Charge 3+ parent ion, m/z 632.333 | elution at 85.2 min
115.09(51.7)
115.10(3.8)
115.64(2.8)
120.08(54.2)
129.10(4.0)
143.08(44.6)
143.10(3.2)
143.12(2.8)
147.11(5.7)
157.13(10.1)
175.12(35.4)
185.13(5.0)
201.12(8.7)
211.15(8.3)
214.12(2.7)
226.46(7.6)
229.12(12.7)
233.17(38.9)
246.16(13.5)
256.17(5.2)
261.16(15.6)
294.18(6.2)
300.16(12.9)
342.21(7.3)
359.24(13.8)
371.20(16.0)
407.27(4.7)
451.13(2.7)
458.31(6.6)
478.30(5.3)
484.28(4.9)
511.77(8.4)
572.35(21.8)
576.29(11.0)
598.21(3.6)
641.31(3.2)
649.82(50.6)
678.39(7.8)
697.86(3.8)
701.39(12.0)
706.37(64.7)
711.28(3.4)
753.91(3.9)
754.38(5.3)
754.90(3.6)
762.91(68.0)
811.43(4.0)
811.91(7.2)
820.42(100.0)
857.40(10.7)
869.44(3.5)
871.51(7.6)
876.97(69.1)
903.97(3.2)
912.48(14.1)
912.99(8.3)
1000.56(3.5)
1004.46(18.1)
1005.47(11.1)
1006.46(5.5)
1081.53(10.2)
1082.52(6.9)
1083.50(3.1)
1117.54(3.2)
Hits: {"AALDLLFEEGLENVIAR with a sodium ion in place of a proton (+21.982 Da); the site is not settled": 0.90}
Ion assignments: a2 = 115.09, imm(F) = 120.08, b2 = 143.08, internal-AL-CO = 157.13, y1 = 175.12, internal-AL = 185.13, internal-LD-CO = 201.12, internal-LD = 229.12, internal-LF-CO = 233.17, y2 = 246.16, b3 = 256.17, internal-LF = 261.16, internal-ALD = 300.16, internal-LDL = 342.21, y3 = 359.24, b4 = 371.20, y4 = 458.31, b5 = 484.28, y9 2+ = 511.77, y5 = 572.35, y10 2+ = 576.29, y11-NH3 2+ = 641.31, y11 2+ = 649.82, y12-NH3 2+ = 697.86, y6 = 701.39, y12 2+ = 706.37, y13-H2O 2+ = 753.91, y13-NH3 2+ = 754.38, y13 2+ = 762.91, y14-H2O 2+ = 811.43, y14-NH3 2+ = 811.91, y14 2+ = 820.42, y8 = 871.51, y15 2+ = 876.97, y16-NH3 2+ = 903.97, y16 2+ = 912.48, b10 = 1081.53

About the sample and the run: enzyme=trypsin. Fragmentation mode: HCD.